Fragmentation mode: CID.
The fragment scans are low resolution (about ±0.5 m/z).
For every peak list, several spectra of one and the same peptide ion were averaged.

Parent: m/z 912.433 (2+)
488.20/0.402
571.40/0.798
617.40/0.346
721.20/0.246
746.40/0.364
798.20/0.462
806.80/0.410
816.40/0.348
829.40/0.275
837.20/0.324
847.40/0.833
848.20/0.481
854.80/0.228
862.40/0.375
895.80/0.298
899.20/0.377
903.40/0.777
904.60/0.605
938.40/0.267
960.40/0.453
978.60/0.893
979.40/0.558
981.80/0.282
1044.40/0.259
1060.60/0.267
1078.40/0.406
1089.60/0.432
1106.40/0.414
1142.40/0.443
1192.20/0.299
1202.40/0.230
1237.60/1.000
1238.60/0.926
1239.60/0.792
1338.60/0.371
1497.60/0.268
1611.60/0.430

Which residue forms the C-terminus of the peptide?
Lysine, symbol K.

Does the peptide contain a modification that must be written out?
Yes, this peptide carries carbamidomethylation on C4.

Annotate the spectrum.
617.40: y5, 746.40: y6, 847.40: y7, 978.60: y8, 1106.40: y9, 1237.60: y10, 1611.60: y13, 806.80: y13 2+, 1078.40: b9, 1060.60: b9-H2O, 488.20: b4 or y4, 829.40: b7-NH3 or y7-H2O, 903.40: p-H2O 2+, 979.40: y8 13C, 1238.60: y10 13C

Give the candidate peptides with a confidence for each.
* IVDC(cam)VMQMTEEDILK	secure, 99%

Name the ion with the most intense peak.
The peak at m/z 1237.60 is the ion y10, which here means the last 10 residues (MQMTEEDILK), charge 1+.